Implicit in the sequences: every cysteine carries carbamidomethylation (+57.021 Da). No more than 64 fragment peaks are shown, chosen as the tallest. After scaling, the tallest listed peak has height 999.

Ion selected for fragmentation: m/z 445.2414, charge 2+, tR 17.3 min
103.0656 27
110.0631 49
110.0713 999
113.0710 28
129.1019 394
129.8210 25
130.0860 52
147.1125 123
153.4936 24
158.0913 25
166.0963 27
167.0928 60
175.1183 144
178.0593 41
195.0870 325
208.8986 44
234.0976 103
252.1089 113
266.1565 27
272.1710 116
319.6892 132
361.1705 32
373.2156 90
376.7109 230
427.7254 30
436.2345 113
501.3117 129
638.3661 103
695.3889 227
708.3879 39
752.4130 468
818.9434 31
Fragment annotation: {"175.1183": "y1 +R", "272.1710": "y2 +P", "373.2156": "y3 +T", "501.3117": "y4 +K", "638.3661": "y5 +H", "319.6892": "y5++", "695.3889": "y6 +G", "752.4130": "y7 +G", "376.7109": "y7++", "195.0870": "b2 +HG", "252.1089": "b3 +G", "158.0913": "y1-NH3", "234.0976": "b3-H2O", "167.0928": "a2", "436.2345": "parent-H2O++", "110.0713": "imm H"}
Interpretation: HGGHKTPR, near certain
Mods: none; Molecular formula: C37H60N16O10; Share of listed intensity explained: 77%; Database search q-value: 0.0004; Source protein: 5'-AMP-activated protein kinase subunit beta-1 (PRKAB1, Q9Y478); Protein positions: 14-21; Species: Homo sapiens; Observed mass: 888.468 Da; Order not shown by the fragments: none

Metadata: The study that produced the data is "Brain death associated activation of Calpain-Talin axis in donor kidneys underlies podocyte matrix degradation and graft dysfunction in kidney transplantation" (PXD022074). The sample originates from Homo sapiens. Conditions of this sample: run type: fraction series; material: kidney cortex biopsy, pooled; fraction: gel slice 16. Protease: trypsin. Instrument of acquisition: Q Exactive HF.